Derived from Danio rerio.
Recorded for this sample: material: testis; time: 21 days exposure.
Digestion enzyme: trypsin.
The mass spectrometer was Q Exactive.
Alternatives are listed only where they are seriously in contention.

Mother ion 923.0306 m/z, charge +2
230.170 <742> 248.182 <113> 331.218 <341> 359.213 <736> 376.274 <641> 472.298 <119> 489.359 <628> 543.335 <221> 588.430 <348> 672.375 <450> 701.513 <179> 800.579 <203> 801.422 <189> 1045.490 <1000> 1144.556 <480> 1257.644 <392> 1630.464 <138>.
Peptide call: (tmt)-EIAEEEDVLVLK(tmt), 0.99
Mods: a TMT 6/10/11-plex tag on the N-terminus and a TMT 6/10/11-plex tag on K12
Chemical formula: C77[13C]8H143N15[15N]2O27
Intensity explained: 96%
Backbone bonds with an ion: 10 of 11
Protein: Protein disulfide-isomerase (p4hb, A0A0R4IPV5)
Location: 17-28
Order not fixed by the main ion series: E6-D7
Peak labels:
m/z 376.27: y1
m/z 489.36: y2
m/z 588.43: y3
m/z 701.51: y4
m/z 800.58: y5
m/z 359.21: b1
m/z 472.30: b2
m/z 543.34: b3
m/z 672.38: b4
m/z 801.42: b5
m/z 1045.49: b7
m/z 1144.56: b8
m/z 1257.64: b9
m/z 331.22: a1
m/z 230.17: intact tag